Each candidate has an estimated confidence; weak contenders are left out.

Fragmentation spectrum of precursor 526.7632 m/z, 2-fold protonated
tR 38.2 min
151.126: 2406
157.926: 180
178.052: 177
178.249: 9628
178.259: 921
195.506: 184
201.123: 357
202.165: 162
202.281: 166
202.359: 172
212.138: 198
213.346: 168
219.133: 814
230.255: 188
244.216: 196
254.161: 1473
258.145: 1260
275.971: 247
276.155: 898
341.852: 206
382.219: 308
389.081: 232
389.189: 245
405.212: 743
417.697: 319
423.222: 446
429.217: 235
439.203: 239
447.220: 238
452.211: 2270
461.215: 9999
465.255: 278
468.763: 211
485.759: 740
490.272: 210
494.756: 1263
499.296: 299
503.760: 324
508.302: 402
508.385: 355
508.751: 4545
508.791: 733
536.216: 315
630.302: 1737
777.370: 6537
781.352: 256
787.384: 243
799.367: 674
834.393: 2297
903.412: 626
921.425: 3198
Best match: RPQM[+15.9949]TFGSL
P(correct): 0.99
Close rivals: none
Modified residues: oxidation on M4
Molecular formula: C45H73N13O14S
Theoretical neutral mass: 1051.5121 Da
Intensity explained: 57%
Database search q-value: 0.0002
From protein: Protein SSX4 (SSX4, O60224)
Taxon: Homo sapiens
Observed mass: 1051.512 Da
Stretches of unproven order: R1-P2, M4-T5
Ions assigned: 201.123 (y2-H2O+), 219.133 (y2+), 254.161 (b2+), 258.145 (y3-H2O+), 276.155 (y3+), 382.219 (b3+), 389.189 (b6++), 405.212 (y4-H2O+), 417.697 (b7++), 423.222 (y4+), 452.211 (b8-H2O++), 461.215 (b8++), 465.255 (b4-CH4SO+), 630.302 (b5+), 777.370 (b6+), 781.352 (y7-H2O+), 799.367 (y7+), 834.393 (b7+), 903.412 (b8-H2O+), 921.425 (b8+)

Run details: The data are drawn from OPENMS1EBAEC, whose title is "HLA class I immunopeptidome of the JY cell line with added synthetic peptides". In terms of species, the sample is from Homo sapiens. The sample: strain: JY cell line. The experiment did not involve protease digestion of the sample. Fragmentation: CID.